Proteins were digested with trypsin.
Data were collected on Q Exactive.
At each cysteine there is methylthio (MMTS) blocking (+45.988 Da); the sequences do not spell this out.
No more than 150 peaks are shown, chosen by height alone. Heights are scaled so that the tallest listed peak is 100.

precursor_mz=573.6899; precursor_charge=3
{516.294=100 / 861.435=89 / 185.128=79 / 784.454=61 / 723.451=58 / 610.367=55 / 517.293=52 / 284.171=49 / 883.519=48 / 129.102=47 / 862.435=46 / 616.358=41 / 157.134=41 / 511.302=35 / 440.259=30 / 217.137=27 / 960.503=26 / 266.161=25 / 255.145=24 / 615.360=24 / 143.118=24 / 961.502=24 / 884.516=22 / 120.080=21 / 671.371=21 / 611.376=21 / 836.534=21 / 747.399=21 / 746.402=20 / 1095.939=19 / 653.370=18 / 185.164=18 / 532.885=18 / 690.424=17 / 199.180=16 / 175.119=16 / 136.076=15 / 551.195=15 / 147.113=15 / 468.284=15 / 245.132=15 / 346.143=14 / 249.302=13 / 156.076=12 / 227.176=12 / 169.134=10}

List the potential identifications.
SSLKPGTIVILVAGVHK
Est. probability: 99%

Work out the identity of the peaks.
129.102: y1-H2O | 147.113: y1 | 266.161: y2-H2O | 284.171: y2 | 440.259: y4 | 468.284: int PGTIV | 511.302: y5 | 610.367: y6 | 611.376: y6 iso1 | 671.371: b7 | 723.451: y7 | 784.454: b8 | 836.534: y8 | 883.519: b9 | 884.516: b9 iso1

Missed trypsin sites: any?
No site was missed.

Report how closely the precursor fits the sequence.
That is an error of +1.4 ppm, since the calculated m/z is 573.6891.